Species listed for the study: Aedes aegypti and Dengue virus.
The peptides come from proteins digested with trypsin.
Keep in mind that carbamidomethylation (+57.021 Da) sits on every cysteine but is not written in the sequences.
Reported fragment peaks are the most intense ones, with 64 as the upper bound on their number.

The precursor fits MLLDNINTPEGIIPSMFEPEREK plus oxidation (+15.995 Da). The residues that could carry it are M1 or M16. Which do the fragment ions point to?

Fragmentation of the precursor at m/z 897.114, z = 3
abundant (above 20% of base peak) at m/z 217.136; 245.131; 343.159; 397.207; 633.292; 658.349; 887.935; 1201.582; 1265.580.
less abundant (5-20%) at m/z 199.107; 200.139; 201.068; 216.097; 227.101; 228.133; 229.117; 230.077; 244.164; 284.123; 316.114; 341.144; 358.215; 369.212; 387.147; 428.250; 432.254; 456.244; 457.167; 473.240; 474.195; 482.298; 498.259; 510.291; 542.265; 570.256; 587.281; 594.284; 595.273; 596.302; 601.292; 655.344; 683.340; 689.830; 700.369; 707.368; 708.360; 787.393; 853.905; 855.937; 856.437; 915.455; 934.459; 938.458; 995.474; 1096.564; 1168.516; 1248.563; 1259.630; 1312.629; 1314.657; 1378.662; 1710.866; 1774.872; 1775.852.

The modification is on M16: MLLDNINTPEGIIPSM(+15.99)FEPEREK. With the modification on M16 there is a fit to b2 at 245.131, y10++ at 633.292 and y10 at 1265.580; with it on M1 there is not.

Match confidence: near certain
Peak identities: 199.107 (int(TP)) | 200.139 (int(NI-CO)) | 216.097 (int(NT)) | 217.136 (a2) | 227.101 (int(PE)) | 228.133 (int(NI)) | 229.117 (int(LD)) | 230.077 (int(DN)) | 245.131 (b2) | 284.123 (int(PEG)) | 343.159 (int(LDN)) | 358.215 (b3) | 397.207 (int(PEGI)) | 432.254 (y3) | 456.244 (int(LLDN)) | 473.240 (b4) | 510.291 (int(PEGII)) | 570.256 (b5-NH3) | 587.281 (b5) | 601.292 (y10-CH4SO++) | 633.292 (y10++) | 658.349 (y5) | 683.340 (b6-NH3) | 689.830 (y11++) | 700.369 (b6) | 787.393 (y6) | 855.937 (y15-CH4SO++) | 856.437 (y15-CH4SO++ isotope) | 887.935 (y15++) | 915.455 (b8) | 934.459 (y7) | 938.458 (y16++) | 995.474 (y17++) | 1168.516 (y9) | 1201.582 (y10-CH4SO) | 1248.563 (y10-NH3) | 1265.580 (y10) | 1314.657 (y11-CH4SO) | 1378.662 (y11) | 1710.866 (y15-CH4SO) | 1774.872 (y15)